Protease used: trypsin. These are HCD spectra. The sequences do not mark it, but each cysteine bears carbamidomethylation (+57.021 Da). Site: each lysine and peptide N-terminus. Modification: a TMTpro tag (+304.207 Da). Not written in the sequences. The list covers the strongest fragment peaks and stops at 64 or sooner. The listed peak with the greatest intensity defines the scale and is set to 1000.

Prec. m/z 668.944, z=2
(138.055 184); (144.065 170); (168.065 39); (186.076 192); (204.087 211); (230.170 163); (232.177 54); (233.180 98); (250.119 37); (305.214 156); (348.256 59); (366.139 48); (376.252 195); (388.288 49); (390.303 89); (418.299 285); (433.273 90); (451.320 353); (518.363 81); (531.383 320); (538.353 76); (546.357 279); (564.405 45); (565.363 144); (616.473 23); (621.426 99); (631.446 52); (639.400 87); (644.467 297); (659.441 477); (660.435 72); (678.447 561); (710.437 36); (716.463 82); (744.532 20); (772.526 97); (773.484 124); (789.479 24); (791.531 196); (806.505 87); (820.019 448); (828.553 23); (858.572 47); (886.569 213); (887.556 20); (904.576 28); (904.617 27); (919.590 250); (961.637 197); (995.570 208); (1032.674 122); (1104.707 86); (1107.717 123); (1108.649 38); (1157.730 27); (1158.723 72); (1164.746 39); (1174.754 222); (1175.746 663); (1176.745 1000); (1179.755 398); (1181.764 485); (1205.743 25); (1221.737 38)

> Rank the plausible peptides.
{"AGLIGGIK": "99%"}

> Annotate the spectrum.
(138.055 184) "unknown"; (144.065 170) "unknown"; (168.065 39) "unknown"; (186.076 192) "unknown"; (204.087 211) "unknown"; (230.170 163) "unknown"; (232.177 54) "unknown"; (233.180 98) "unknown"; (250.119 37) "unknown"; (305.214 156) "cleaved tag"; (348.256 59) "a1"; (366.139 48) "unknown"; (376.252 195) "b1"; (388.288 49) "unknown"; (390.303 89) "unknown"; (418.299 285) "unknown"; (433.273 90) "b2"; (451.320 353) "y1"; (518.363 81) "a3"; (531.383 320) "unknown"; (538.353 76) "unknown"; (546.357 279) "b3"; (564.405 45) "y2"; (565.363 144) "unknown"; (616.473 23) "unknown"; (621.426 99) "y3"; (631.446 52) "a4"; (639.400 87) "unknown"; (644.467 297) "unknown"; (659.441 477) "b4"; (660.435 72) "prec-NH3++"; (678.447 561) "y4"; (710.437 36) "unknown"; (716.463 82) "b5"; (744.532 20) "unknown"; (772.526 97) "unknown"; (773.484 124) "b6"; (789.479 24) "unknown"; (791.531 196) "y5"; (806.505 87) "unknown"; (820.019 448) "unknown"; (828.553 23) "unknown"; (858.572 47) "a7"; (886.569 213) "b7"; (887.556 20) "unknown"; (904.576 28) "unknown"; (904.617 27) "y6"; (919.590 250) "unknown"; (961.637 197) "y7"; (995.570 208) "unknown"; (1032.674 122) "unknown"; (1104.707 86) "unknown"; (1107.717 123) "unknown"; (1108.649 38) "unknown"; (1157.730 27) "unknown"; (1158.723 72) "unknown"; (1164.746 39) "unknown"; (1174.754 222) "unknown"; (1175.746 663) "unknown"; (1176.745 1000) "unknown"; (1179.755 398) "unknown"; (1181.764 485) "unknown"; (1205.743 25) "unknown"; (1221.737 38) "unknown"

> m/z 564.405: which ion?
The signal at m/z 564.405 is annotated y2: the last 2 residues (IK), charge 1+.

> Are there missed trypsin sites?
No site was missed.